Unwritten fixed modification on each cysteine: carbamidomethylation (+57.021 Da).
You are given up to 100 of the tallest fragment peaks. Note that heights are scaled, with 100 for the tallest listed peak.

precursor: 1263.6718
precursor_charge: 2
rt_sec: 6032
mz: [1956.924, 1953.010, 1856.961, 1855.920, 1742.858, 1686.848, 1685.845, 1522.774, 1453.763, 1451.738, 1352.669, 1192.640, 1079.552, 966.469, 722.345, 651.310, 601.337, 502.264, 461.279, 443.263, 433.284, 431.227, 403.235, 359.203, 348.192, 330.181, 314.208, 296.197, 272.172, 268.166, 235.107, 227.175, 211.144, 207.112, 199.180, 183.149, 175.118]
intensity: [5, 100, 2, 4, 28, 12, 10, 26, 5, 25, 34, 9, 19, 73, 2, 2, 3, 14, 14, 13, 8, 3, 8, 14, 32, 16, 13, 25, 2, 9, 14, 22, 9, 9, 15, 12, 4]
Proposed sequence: IISFLPLGYAVCLLPFAYESPR
Probability correct: 99%
Monoisotopic mass: 2525.3392 Da
Precursor mass error: -4.0 ppm
Matched intensity: 96%
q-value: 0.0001
Observed mass: 2525.329 Da
Fragment annotation: {"1953.010": "y17", "966.469": "y8", "1352.669": "y11", "348.192": "int ISF", "1742.858": "y15", "1522.774": "y13", "296.197": "b3-H2O", "1451.738": "y12", "227.175": "b2", "1079.552": "y9", "330.181": "int ISF-H2O", "199.180": "a2", "235.107": "int SF", "461.279": "b4", "502.264": "int PLGYA", "359.203": "y3", "443.263": "b4-H2O", "314.208": "b3", "183.149": "int LP-CO", "1686.848": "y14 M+1", "1685.845": "y14", "1192.640": "y10", "207.112": "int SF-CO", "268.166": "int PLG", "211.144": "int LP", "433.284": "a4", "175.118": "y1", "431.227": "int PLGY", "601.337": "int PLGYAV", "272.172": "y2", "651.310": "y5", "722.345": "y6"}

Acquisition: The biological material was derived from Arabidopsis thaliana. Conditions of this sample: strain: Col-0; material: roots; treatment: naphthyl acetic acid; dose: 5 µM; time: 3 days after treatment (17 days growth); medium: 0.3x Murashige and Skoog, 1% sucrose, liquid; extract: anti-GFP co-immunoprecipitation of crosslinked microsomes. Proteins were cut into peptides with trypsin. These spectra were measured on Q Exactive.